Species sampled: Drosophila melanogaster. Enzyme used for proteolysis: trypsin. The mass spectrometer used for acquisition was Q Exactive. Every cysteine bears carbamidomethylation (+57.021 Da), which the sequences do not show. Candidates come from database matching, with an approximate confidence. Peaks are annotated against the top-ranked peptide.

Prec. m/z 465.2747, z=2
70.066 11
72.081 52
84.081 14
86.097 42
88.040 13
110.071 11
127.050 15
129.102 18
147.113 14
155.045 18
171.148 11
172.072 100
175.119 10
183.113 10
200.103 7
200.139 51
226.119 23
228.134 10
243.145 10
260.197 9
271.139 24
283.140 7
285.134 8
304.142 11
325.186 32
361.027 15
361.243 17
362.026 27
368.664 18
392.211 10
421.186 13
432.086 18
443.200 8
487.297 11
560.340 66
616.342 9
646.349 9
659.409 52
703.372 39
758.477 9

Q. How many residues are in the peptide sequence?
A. 9 residues.

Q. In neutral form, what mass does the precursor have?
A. 928.535 Da, where the mass equals 2 times (m/z − 1.00728).

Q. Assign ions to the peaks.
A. Imm-V at 72.081, Imm-K-NH3 at 84.081, Imm-L/I at 86.097, y1-H2O at 129.102, y1 at 147.113, b2-NH3 at 155.045, b2 at 172.072, int(AQ) at 200.103, a3 at 243.145, y2 at 260.197, b3 at 271.139, y3 at 361.243, y5 at 560.340, y6 at 659.409, y7 at 758.477

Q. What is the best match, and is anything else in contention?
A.
1. GNVVAQTLK | 0.99

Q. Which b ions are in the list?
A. b2 and b3.

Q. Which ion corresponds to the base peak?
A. The ion b2 gives the peak at m/z 172.072; it corresponds to the first 2 residues (GN), charge 1+.

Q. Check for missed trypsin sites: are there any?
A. None.